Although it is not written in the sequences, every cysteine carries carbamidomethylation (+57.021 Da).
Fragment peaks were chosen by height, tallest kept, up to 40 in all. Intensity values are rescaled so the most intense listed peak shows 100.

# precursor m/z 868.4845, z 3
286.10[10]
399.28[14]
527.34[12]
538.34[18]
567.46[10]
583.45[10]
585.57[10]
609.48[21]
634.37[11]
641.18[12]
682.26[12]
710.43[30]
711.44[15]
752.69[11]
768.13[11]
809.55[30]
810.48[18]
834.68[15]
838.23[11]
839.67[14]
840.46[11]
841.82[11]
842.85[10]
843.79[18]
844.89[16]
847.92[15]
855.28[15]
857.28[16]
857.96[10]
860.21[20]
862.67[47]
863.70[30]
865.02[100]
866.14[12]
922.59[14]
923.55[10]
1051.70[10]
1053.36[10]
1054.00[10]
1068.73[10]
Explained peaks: y4 = 538.34, y5 +A = 609.48, y6 +T = 710.43, y7 +V = 809.55, y8 +I = 922.59, y9 +E = 1051.70, b3 +AVD = 286.10, b4 +I = 399.28, b12^2 = 634.37, b16^2 = 841.82, a6 = 527.34, precursor-18^3 = 862.67, y6 M+1 = 711.44, y7 M+1 = 810.48, y8 M+1 = 923.55
Suggested sequence: AVDIVGQDRLVTLATEIVTAYVTR
Match probability: 90%
Mods: none
Chemical formula: C115H195N31O37
Theoretical neutral mass: 2602.4330 Da
Precursor mass error: -0.5 ppm
Matched intensity: 39%
Bond coverage: 9 of 23
Measured neutral mass: 2602.432 Da
Residues whose order the peaks leave open: A1-D3, V5-T12, L13-T15, Y21-R24

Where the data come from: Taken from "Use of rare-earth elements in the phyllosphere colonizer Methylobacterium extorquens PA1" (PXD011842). The material is from Methylorubrum extorquens PA1. Sample conditions: strain: PA1; material: bacterial cells. Protease for the digest: trypsin. Recorded with HCD fragmentation (instrument: Orbitrap Fusion). Fragment tolerance: 0.5 m/z.